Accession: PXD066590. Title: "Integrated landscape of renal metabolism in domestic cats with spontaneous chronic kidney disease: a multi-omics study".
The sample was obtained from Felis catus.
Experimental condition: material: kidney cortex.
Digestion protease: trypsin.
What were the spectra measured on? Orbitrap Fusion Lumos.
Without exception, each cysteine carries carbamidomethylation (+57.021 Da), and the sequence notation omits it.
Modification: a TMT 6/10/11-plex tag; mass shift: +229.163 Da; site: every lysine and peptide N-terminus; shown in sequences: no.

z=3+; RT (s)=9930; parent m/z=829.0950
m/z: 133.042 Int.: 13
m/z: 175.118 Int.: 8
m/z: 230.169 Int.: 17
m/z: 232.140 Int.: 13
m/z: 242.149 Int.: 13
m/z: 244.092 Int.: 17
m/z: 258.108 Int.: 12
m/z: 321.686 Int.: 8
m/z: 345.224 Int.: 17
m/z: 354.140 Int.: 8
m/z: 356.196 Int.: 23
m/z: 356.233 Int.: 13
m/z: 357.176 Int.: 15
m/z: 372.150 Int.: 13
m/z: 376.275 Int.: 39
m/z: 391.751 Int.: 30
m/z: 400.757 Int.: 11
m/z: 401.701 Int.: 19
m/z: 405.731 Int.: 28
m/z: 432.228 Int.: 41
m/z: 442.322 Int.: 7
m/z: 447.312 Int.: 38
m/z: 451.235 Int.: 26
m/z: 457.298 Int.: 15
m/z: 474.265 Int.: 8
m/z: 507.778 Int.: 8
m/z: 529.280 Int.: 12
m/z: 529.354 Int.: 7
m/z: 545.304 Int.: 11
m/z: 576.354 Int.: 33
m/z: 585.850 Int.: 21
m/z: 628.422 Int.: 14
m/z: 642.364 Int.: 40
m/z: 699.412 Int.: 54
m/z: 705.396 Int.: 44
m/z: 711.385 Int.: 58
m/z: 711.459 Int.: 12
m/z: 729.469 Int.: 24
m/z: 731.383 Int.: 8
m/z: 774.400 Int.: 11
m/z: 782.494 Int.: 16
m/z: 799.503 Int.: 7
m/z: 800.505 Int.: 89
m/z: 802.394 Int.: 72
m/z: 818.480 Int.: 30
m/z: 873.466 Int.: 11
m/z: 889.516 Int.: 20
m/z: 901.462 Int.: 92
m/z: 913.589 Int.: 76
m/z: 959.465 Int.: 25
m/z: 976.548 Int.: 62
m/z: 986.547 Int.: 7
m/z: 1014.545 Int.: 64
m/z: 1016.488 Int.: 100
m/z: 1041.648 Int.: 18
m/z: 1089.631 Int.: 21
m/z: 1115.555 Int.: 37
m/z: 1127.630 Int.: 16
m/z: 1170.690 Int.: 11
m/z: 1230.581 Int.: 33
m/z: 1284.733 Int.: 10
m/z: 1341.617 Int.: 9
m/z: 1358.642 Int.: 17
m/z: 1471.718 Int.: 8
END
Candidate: SDPLCVLLQDVGGGNWAELGR
Confidence: almost certain, 99%
Could also be: nothing close
Elemental formula: C105[13C]4H174N29[15N]O34S
Calculated mass: 2484.2634 Da
Precursor mass error: -0.1 ppm
Explained intensity: 42%
Organism: Felis catus
Neutral mass: 2484.263 Da
Order taken from the database: S1-D2, G13-N15
Fragment assignments:
175.118 → y1
232.140 → y2
345.224 → y3
474.265 → y4
545.304 → y5
731.383 → y6
959.465 → y9
1016.488 → y10
1115.555 → y11
1230.581 → y12
1358.642 → y13
1471.718 → y14
432.228 → b2
529.280 → b3
642.364 → b4
802.394 → b5
901.462 → b6
1014.545 → b7
1127.630 → b8
1341.617 → y13-NH3
774.400 → a5
873.466 → a6
986.547 → a7
357.176 → internal-LQD
133.042 → immonium C(cam)
230.169 → cleaved tag
Probably mixed in: VLSVTAIQENLISALEEAK/3 at m/z 829.49, with y1 376.275, b2 442.322, y2 447.312, b3 529.354, y3 576.354, b4 628.422, y4 705.396, b5 729.469, b6 800.505, y5 818.480, y6 889.516, b7 913.589, y7 976.548, b8 1041.648, y8 1089.631, b9 1170.690, b10 1284.733